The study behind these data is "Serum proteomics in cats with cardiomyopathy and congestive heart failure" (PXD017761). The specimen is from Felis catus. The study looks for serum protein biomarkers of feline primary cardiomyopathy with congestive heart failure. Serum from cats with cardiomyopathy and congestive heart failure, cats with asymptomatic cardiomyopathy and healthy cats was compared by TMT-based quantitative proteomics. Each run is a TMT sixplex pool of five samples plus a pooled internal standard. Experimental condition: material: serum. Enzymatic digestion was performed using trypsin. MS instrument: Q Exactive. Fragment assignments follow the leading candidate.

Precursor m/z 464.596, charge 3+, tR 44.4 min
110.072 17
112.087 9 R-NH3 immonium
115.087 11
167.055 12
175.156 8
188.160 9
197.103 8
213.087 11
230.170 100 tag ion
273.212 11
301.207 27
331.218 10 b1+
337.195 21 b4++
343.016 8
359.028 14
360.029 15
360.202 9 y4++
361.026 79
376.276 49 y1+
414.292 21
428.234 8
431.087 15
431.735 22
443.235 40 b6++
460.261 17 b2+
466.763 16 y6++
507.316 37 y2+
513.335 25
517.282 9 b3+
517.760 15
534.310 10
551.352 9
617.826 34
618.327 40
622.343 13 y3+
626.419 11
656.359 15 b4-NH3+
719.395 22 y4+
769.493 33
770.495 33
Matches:
* (tmt)-TEGRPDMK(tmt) (very high)
Share of listed intensity explained: 42% | Backbone bonds with an ion: 7 of 7 | Observed mass: 1390.766 Da | Order taken from the database: none